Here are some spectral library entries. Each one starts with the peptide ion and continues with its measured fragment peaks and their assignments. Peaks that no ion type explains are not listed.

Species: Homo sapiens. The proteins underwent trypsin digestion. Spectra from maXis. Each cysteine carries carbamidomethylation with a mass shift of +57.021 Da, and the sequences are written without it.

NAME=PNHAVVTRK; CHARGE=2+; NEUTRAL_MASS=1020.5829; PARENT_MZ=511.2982
mass/charge|Relative|Ion
331.150|5|b3-18
349.159|6|b3
392.203|6|a4
404.256|12|y3
420.204|8|b4
438.244|3|b8^2
456.294|3|int. VVTR
462.774|6|y8^2
502.238|7|b5-17
503.329|9|y4
519.265|4|b5
602.400|65|y5
673.437|96|y6
793.469|6|y7-17
810.499|100|y7
907.506|3|y8-17
924.539|10|y8
1021.595|82|precursor
Confidence: firm, 99%